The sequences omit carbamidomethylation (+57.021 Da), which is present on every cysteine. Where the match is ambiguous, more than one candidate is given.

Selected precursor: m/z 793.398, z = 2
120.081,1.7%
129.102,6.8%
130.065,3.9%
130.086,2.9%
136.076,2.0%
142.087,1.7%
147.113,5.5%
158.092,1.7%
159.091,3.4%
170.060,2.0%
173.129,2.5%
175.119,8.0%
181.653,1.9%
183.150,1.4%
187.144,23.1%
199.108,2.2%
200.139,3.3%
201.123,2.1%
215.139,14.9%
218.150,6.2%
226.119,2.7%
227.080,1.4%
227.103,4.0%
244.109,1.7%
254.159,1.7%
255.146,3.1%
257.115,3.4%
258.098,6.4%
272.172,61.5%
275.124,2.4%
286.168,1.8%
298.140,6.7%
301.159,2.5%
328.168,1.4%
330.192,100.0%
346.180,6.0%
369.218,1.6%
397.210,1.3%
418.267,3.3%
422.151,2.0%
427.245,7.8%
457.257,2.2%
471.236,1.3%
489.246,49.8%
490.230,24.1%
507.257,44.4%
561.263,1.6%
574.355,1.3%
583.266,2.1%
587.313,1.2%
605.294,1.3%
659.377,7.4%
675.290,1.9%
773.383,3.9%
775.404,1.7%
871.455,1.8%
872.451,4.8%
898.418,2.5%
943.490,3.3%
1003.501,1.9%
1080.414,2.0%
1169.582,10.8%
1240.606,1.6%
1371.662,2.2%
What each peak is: 175.119 is y1; 272.172 is y2; 587.313 is y5; 773.383 is y7; 872.451 is y8; 943.490 is y9; 1169.582 is y11; 1240.606 is y12; 1371.662 is y13; 215.139 is b2; 346.180 is b3; 158.092 is y1-NH3; 254.159 is y2-H2O; 255.146 is y2-NH3; 328.168 is b3-H2O; 187.144 is a2; 298.140 is int APE; 397.210 is int PEAV
Possible identities: {"TIMAPEAVGESLDPR": "99%"}
Bond coverage: 9 of 14
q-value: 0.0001
Protein match: Biotin-dependent acetyl-/propionyl-coenzyme A carboxylase beta6 subunit (accD6, P9WQH5)
Location: 2-16
Order not shown by the fragments: T1-I2, P5-E6, G9-E10, S11-D13

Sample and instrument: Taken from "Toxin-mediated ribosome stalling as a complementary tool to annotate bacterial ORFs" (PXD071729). Species of origin: Mycobacterium tuberculosis H37Rv. The digesting enzyme was trypsin. Instrument of acquisition: Orbitrap Eclipse.